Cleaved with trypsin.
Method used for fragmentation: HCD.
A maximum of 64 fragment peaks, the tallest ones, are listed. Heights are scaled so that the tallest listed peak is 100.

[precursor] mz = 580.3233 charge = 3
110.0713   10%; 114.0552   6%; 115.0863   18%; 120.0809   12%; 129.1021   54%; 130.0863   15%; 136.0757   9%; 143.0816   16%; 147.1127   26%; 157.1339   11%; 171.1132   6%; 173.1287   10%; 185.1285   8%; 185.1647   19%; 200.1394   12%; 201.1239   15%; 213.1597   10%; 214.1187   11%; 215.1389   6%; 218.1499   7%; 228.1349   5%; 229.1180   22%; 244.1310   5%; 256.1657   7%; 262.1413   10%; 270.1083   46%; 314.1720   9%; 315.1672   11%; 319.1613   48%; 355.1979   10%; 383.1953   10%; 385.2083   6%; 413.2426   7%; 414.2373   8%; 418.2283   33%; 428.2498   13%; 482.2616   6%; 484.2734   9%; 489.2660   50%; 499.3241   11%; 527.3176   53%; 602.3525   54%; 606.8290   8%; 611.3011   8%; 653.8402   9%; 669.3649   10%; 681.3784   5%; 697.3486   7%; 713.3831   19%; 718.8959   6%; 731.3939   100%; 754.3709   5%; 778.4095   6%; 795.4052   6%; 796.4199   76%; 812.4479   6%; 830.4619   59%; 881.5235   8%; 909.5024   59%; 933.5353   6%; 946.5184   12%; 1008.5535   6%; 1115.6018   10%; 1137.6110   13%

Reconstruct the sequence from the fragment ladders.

Given a precursor m/z of 580.3233 and a charge of 3+, the neutral mass equals 1737.948 Da.

y-ion series, C-terminus onward, starting at 19.018 (water plus a proton):
y1 147.1127: +128.0949 = K
y2 262.1413: +115.0286 = D
y3 319.1613: +57.0200 = G
y4 418.2283: +99.0670 = V
y5 489.2660: +71.0377 = A
y6 602.3525: +113.0865 = L/I
y7 731.3939: +129.0414 = E
y8 830.4619: +99.0680 = V
y 1115.6018: +285.1399 = maybe E + R, or V + W; order not shown
Final y -> MH+: 623.35 = a gap that this step does not resolve

b ions: N-terminus first, starting mass one proton (1.007):
b2 200.1394: +199.1321 = maybe A + K; order not shown
b3 315.1672: +115.0278 = D
b4 428.2498: +113.0826 = L/I
b5 527.3176: +99.0678 = V
b 796.4199: +269.1023 = a gap that this step does not resolve
b 909.5024: +113.0825 = L/I
b 1137.6110: +228.1086 = maybe D + L/I, or E + V, or M + P; order not shown

Between the cleavages of b 527.3176 and y 1115.6018, by the precursor mass: 97.04 = P
Between the cleavages of b 796.4199 and y 1115.6018, by the precursor mass: 172.06 = maybe D + G; order not shown

Partial sequence: <199.1321>DLVP<172.06>LVELAVGDK. Each L may be isoleucine.

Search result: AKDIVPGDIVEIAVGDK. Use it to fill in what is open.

AK weighs 199.132, for the gap of 199.1321.
GD weighs 172.048, for the gap of 172.06.
The peptide's calculated mass is 1737.951 Da.

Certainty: firm, 99%
Matched peaks:
* 129.1021 = y1-18
* 130.0863 = y1-17
* 147.1127 = y1
* 157.1339 = internal IA-28
* 171.1132 = internal AV
* 185.1285 = internal IA
* 185.1647 = internal IV-28
* 200.1394 = b2
* 201.1239 = internal DI-28
* 213.1597 = internal IV
* 228.1349 = internal AVG
* 229.1180 = internal DI
* 244.1310 = y2-18
* 262.1413 = y2
* 270.1083 = internal PGD
* 314.1720 = internal EIA
* 315.1672 = b3
* 319.1613 = y3
* 383.1953 = internal PGDI
* 385.2083 = internal GDIV
* 413.2426 = internal VEIA
* 418.2283 = y4
* 428.2498 = b4
* 482.2616 = internal PGDIV
* 489.2660 = y5
* 499.3241 = a5
* 527.3176 = b5
* 602.3525 = y6
* 606.8290 = y12^2
* 611.3011 = internal PGDIVE
* 713.3831 = y7-18
* 731.3939 = y7
* 778.4095 = b8-18
* 796.4199 = b8
* 812.4479 = y8-18
* 830.4619 = y8
* 909.5024 = b9
* 1115.6018 = y11
* 1137.6110 = b11